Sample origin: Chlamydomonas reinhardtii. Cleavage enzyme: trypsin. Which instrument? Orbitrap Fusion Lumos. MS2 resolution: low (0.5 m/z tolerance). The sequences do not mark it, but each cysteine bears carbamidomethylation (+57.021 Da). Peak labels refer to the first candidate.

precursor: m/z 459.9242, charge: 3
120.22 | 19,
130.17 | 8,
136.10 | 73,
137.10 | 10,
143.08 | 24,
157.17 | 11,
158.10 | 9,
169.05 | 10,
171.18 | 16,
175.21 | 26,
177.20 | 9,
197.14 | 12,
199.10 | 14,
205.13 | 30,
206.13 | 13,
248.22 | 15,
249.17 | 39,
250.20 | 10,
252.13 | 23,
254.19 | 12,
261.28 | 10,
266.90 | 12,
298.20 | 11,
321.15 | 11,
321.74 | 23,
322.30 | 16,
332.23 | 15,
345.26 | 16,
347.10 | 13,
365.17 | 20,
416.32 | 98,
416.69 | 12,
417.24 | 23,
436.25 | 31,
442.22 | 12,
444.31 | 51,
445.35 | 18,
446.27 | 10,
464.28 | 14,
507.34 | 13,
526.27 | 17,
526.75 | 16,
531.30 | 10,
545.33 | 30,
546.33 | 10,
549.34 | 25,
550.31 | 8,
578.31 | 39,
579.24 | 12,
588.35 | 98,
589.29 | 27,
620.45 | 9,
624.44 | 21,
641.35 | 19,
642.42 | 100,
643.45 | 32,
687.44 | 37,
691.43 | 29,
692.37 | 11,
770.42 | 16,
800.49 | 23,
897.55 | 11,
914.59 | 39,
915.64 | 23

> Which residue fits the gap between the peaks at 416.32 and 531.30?
The peaks are 114.98 apart, matching aspartate (D) with residue mass 115.03.

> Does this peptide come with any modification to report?
No, there is none to report.

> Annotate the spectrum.
mz,ion
143.08,b2
157.17,y1-H2O
175.21,y1
345.26,y3
416.32,y4
464.28,b5
526.27,y10^2
531.30,y5
578.31,b6
579.24,b6 isotope
588.35,y6
589.29,y6 isotope
687.44,y7
691.43,b7
692.37,b7 isotope
800.49,y8
897.55,y9-NH3
914.59,y9
915.64,y9 isotope

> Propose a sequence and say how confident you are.
AAAIHNLVGDAGLR
Chance of being right: 99%
Alternative assignments: nothing close

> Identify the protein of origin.
S1 motif domain-containing protein (CHLRE_09g403182v5, A0A2K3DF59), residues 742 to 755.

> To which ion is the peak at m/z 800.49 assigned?
The annotation at m/z 800.49 is y8, which stands for the last 8 residues (LVGDAGLR), charge 1+.

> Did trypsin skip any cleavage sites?
None present.

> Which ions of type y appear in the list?
y1, y3, y4, y5, y6, y7, y8, y9 and y10.